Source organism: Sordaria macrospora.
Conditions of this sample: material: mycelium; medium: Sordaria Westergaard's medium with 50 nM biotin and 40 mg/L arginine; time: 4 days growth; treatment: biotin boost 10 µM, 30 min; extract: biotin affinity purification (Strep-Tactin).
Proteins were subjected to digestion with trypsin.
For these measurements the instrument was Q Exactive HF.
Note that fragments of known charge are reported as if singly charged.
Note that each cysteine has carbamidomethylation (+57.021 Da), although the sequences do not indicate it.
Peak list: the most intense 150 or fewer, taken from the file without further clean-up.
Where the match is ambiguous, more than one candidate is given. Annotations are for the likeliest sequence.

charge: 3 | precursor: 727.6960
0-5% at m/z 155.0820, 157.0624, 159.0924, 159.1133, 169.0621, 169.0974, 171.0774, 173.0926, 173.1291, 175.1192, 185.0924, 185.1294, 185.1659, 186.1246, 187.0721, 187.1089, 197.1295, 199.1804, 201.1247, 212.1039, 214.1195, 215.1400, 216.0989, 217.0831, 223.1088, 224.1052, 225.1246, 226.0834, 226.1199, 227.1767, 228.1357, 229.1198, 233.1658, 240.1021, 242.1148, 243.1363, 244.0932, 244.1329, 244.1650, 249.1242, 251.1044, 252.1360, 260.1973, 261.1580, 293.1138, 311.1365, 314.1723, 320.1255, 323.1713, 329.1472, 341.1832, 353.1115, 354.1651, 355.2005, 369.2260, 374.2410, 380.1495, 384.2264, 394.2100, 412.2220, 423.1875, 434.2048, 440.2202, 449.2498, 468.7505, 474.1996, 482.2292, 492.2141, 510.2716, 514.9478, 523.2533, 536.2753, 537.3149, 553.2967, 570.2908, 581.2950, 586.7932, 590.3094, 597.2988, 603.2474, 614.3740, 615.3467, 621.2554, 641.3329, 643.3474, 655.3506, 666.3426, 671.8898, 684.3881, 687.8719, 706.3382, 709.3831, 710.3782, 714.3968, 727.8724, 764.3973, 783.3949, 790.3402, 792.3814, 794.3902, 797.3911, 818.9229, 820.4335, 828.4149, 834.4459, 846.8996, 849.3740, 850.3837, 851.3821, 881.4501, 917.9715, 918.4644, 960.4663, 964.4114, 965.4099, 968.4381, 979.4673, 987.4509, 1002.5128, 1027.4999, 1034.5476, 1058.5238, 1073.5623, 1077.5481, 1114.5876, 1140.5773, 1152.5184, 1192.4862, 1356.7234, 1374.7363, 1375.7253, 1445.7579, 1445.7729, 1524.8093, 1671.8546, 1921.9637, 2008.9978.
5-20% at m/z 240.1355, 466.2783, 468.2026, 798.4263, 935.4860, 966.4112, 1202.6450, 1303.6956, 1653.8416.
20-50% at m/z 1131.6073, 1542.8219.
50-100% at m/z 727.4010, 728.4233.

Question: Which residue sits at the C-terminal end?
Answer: Residue: arginine (R).

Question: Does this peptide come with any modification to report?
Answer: None.

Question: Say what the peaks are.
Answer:
| m/z | ion |
|---|---|
| 175.1192 | y1 |
| 369.2260 | y3 |
| 466.2783 | y4 |
| 537.3149 | y5 |
| 684.3881 | y6 |
| 798.4263 | y7 |
| 935.4860 | y8 |
| 1034.5476 | y9 |
| 1131.6073 | y10 |
| 1202.6450 | y11 |
| 1303.6956 | y12 |
| 1374.7363 | y13 |
| 687.8719 | y13++ |
| 1445.7729 | y14 |
| 1542.8219 | y15 |
| 1671.8546 | y16 |
| 917.9715 | y17++ |
| 1921.9637 | y18 |
| 2008.9978 | y19 |
| 173.0926 | b2 |
| 449.2498 | y4-NH3 |
| 918.4644 | y8-NH3 |
| 1114.5876 | y10-NH3 |
| 643.3474 | y12-H2O++ |
| 1356.7234 | y13-H2O |
| 1524.8093 | y15-H2O |
| 1653.8416 | y16-H2O |
| 155.0820 | b2-H2O |
| 242.1148 | b3-H2O |
| 329.1472 | b4-H2O |
| 492.2141 | b5-H2O |
| 621.2554 | b6-H2O |
| 169.0974 | PA internal |
| 197.1295 | PV internal |
| 223.1088 | SY-CO internal |
| 240.1355 | PAA internal |
| 251.1044 | SY internal |
| 293.1138 | YE internal |
| 341.1832 | PAAT internal |
| 380.1495 | SYE internal |
| 412.2220 | PAATA internal |
| 666.3426 | PVHNFA internal |

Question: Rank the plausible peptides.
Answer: ATSSYEPAATAPVHNFAPPPR 99%

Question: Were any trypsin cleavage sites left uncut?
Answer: No.

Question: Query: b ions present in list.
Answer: b2.